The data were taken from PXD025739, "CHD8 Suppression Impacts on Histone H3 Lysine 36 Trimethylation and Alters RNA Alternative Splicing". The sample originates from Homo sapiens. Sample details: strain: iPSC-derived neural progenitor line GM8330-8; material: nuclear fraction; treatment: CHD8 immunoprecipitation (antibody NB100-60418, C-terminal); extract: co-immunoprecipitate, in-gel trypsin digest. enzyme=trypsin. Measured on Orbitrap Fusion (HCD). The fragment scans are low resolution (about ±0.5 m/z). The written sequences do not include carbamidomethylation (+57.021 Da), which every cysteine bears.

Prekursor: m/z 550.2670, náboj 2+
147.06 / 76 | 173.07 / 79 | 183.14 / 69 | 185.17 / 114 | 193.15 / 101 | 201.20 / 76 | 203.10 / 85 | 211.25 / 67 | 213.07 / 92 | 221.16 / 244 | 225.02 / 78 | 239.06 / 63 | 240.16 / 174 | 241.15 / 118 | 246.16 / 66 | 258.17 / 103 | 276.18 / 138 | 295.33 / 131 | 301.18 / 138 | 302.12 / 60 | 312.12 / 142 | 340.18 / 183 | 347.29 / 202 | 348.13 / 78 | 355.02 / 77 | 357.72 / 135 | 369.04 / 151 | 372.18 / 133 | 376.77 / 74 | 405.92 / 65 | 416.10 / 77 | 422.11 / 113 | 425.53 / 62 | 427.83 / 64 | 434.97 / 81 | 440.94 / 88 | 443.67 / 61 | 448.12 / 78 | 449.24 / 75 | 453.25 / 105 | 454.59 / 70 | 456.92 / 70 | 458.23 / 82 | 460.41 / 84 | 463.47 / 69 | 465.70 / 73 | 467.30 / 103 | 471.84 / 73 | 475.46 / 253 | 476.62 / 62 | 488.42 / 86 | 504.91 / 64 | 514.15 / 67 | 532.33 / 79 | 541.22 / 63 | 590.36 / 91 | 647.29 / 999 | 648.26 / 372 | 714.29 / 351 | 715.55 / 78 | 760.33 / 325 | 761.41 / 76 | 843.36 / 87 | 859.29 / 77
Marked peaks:
147.06 y1
276.18 y2
347.29 y3
590.36 y5
647.29 y6
760.33 y7
241.15 b2
340.18 b3
453.25 b4
258.17 y2-H2O
458.23 y4-NH3
213.07 a2
312.12 a3
648.26 y6 13C
761.41 y7 13C
Sequence: [-17.0265]-QEVIGDQAEK
Reliability: 99%
PTMs: cyclisation to pyroglutamate on the N-terminus
Monoisotopic mass: 1098.5193 Da
Error: +0.1 ppm
Cleavages seen: 7 of 9
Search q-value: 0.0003
Protein: Chromodomain-helicase-DNA-binding protein 8 (CHD8, Q9HCK8)
Protein's organism: Homo sapiens